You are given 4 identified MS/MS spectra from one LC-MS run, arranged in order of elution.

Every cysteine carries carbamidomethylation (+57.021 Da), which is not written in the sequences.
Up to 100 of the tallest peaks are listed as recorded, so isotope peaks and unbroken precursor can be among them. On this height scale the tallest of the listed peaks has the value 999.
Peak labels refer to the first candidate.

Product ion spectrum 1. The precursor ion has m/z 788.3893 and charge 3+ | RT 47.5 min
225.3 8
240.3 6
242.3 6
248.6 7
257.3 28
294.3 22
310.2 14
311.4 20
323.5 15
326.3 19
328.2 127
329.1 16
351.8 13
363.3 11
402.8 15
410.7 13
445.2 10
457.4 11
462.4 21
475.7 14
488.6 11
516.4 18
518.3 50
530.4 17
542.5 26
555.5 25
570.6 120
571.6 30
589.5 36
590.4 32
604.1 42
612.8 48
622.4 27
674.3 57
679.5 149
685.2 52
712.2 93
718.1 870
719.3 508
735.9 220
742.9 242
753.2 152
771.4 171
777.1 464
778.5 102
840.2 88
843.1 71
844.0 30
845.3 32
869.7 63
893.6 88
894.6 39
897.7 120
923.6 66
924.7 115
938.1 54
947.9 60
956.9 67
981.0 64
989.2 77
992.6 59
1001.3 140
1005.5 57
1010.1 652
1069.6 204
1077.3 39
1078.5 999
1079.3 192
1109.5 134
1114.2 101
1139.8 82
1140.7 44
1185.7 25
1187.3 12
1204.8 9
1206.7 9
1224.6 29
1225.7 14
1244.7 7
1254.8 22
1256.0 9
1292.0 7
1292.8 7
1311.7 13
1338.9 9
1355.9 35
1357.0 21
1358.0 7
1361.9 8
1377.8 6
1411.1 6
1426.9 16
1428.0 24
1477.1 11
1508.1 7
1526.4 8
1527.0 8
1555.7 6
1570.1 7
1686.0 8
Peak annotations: {"294.3": "y2", "679.5": "y6", "893.6": "y8", "992.6": "y9", "1139.8": "y10", "570.6": "y10++", "1254.8": "y11", "1355.9": "y12", "923.6": "y16++", "981.0": "y17++", "1078.5": "y19++", "742.9": "y20+++", "518.3": "b5", "1109.5": "b10", "555.5": "b10++", "1224.6": "b11", "612.8": "b11++", "735.9": "b13++", "843.1": "b15++", "956.9": "b17++", "328.2": "b3-H2O", "604.1": "b11-H2O++", "894.6": "y8 13C", "1140.7": "y10 13C", "1225.7": "b11 13C", "1256.0": "y11 13C", "1357.0": "y12 13C"}
Sequences that fit: {"HAHGDQYKATDFVVDRAGTFK": 0.99}
Calculated monoisotopic mass: 2362.1454 Da
Precursor mass error: +0.3 ppm
Explained intensity: 36%

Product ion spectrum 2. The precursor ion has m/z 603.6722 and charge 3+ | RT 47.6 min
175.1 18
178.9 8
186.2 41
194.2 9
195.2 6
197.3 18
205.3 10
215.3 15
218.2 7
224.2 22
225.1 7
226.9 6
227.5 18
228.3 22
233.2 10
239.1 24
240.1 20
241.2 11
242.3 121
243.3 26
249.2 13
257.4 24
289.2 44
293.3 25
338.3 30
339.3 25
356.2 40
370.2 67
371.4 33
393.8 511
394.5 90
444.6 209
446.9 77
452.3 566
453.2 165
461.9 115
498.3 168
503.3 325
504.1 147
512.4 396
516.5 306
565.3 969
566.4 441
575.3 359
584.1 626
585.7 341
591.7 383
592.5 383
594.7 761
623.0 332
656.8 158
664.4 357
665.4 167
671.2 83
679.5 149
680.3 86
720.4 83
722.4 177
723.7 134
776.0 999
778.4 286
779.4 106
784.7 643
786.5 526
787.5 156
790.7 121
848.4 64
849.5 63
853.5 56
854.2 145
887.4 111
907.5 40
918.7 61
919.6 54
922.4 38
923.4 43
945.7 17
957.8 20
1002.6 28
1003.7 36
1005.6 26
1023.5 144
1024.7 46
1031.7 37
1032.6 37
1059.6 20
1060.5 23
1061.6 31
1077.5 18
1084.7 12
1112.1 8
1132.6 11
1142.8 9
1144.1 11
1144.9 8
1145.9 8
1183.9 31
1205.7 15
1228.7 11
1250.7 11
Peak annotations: {"289.2": "y2", "452.3": "y3", "565.3": "y4", "664.4": "y5", "778.4": "y6", "656.8": "y10++", "720.4": "y11++", "784.7": "y12++", "242.3": "b2", "370.2": "b3", "498.3": "b4", "918.7": "b7", "1031.7": "b8", "516.5": "b8++", "623.0": "b10++", "679.5": "b11++", "1002.6": "y8-H2O", "224.2": "b2-H2O", "453.2": "y3 13C", "566.4": "y4 13C", "665.4": "y5 13C", "779.4": "y6 13C"}
Sequences that fit: {"LKQQKYEINVLYNR": 0.99}
Calculated monoisotopic mass: 1807.9945 Da
Precursor mass error: +0.2 ppm
Explained intensity: 38%

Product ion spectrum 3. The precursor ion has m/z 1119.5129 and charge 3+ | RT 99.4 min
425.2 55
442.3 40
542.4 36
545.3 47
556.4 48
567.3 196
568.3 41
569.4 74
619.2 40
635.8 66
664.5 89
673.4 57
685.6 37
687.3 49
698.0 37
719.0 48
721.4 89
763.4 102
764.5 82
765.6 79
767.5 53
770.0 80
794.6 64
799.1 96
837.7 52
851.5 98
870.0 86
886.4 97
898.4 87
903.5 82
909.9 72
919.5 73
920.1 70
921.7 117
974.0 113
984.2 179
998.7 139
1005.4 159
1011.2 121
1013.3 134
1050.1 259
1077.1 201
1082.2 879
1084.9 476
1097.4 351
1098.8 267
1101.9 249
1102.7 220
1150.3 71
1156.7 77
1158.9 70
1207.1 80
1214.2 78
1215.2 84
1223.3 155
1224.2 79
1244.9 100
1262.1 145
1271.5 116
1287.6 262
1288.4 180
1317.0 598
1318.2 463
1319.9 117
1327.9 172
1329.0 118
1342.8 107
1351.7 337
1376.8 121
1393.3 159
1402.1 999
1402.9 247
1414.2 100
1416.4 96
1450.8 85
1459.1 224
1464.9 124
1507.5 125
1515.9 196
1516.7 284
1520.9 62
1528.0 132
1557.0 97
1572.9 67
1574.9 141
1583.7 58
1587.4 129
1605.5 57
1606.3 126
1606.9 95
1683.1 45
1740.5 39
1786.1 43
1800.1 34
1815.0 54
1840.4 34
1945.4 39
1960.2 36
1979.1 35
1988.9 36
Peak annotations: {"567.3": "y5", "909.9": "y15++", "1287.6": "y21++", "1402.1": "y23++", "1515.9": "y25++", "442.3": "b4", "851.5": "b14++", "1520.9": "b25++", "425.2": "b4-NH3", "664.5": "y11++ or y6-H2O", "568.3": "y5 13C"}
Sequences that fit: {"NPDDITQEEYGEFYKSLTNDWEDHLAVK": 0.90}
Calculated monoisotopic mass: 3355.5157 Da
Precursor mass error: +0.3 ppm
Explained intensity: 15%

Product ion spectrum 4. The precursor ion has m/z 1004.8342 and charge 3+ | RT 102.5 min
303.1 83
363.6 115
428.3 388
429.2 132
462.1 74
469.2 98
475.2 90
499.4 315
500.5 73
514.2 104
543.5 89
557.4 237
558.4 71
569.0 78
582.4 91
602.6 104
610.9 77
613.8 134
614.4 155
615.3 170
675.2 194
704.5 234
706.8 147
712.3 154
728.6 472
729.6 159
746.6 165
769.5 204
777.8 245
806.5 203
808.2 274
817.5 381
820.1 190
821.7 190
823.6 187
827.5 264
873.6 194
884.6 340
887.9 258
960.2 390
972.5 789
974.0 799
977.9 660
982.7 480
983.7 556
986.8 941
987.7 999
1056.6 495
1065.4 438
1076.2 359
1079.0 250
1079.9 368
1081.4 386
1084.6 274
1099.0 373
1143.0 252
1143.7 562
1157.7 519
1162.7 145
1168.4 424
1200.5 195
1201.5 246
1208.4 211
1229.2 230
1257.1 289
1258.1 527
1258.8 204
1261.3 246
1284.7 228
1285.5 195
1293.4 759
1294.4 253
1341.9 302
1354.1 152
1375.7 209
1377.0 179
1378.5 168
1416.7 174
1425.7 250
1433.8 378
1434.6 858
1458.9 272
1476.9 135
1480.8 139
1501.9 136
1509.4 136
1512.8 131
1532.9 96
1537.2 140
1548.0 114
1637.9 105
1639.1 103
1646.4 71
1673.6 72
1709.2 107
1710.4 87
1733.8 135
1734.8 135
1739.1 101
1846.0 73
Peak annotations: {"499.4": "y5", "614.4": "y6", "728.6": "y7", "827.5": "y8", "884.6": "y9", "1056.6": "y11", "1157.7": "y12", "1375.7": "y14", "557.4": "b5", "704.5": "b6", "817.5": "b7", "712.3": "b12++", "1637.9": "b14", "1065.4": "b19++", "1143.0": "b21++", "1341.9": "b25++", "1433.8": "b27++", "1162.7": "b10-NH3", "1084.6": "b20-H2O++", "428.3": "y4 or b4", "1293.4": "y24++ or b24++", "558.4": "b5 13C", "729.6": "y7 13C"}
Sequences that fit: {"SKIVEFLQSFDEITAM(ox)TGDGVNDAPALK": 0.99}
Calculated monoisotopic mass: 3011.4798 Da
Precursor mass error: +0.3 ppm
Explained intensity: 27%

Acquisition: The runs appear to be MaxQuant result tables from an Orbitrap Elite acquisition labelled 'Sol', possibly a soluble fraction, numbered 2 to 6. Proteins were proteolysed with trypsin. Fragments were measured at unit resolution, so match them within 0.5 m/z.